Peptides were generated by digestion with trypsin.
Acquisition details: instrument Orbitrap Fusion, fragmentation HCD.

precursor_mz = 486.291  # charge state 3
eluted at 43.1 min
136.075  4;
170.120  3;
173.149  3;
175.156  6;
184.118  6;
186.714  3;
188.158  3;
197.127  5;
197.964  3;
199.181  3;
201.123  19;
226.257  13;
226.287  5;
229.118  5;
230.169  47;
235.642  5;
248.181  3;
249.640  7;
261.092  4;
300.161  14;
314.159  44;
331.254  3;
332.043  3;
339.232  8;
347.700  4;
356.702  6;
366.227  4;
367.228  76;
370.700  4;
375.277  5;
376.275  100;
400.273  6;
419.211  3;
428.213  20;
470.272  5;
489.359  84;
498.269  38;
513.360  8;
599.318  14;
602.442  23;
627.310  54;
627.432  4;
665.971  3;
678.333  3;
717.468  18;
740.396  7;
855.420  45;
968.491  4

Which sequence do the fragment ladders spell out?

Neutral precursor mass: 1455.851 Da, from m/z 486.291 at charge 3+.

y ions in order from the C-terminus, measured from water plus a proton (19.018):
y1 376.275: +357.257 = K(+229.16)
y2 489.359: +113.084 = L/I
y3 602.442: +113.083 = L/I
y4 717.468: +115.026 = D
End of the y ladder to MH+: 739.39 = an unresolved gap

The b ladder begins at 1.007 (a proton) and is read from the N-terminus:
b1 367.228: +366.221 = H with the terminal +229.16
b2 498.269: +131.041 = M
b3 627.310: +129.041 = E
b4 740.396: +113.086 = L/I
b5 855.420: +115.024 = D
Subtract the last b ion from the whole peptide (MH+, less water): 583.43 = an unresolved gap

The matched peptide reads (+229.16)-HMEIDIIK(+229.16) and has a calculated mass of 1455.853 Da. The steps do not tell L from I, so the letters chosen there are not shown by the ladders.

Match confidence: high, 99%
Interpreted peaks: 184.12 [b1++]; 201.12 [int ID-CO]; 229.12 [int ID]; 230.17 [tag ion]; 249.64 [b2++]; 261.09 [int ME]; 314.16 [b3++]; 339.23 [a1]; 367.23 [b1]; 370.70 [b4++]; 376.28 [y1]; 419.21 [b5-H2O++]; 428.21 [b5++]; 470.27 [a2]; 489.36 [y2]; 498.27 [b2]; 599.32 [a3]; 602.44 [y3]; 627.31 [b3]; 717.47 [y4]; 740.40 [b4]; 855.42 [b5]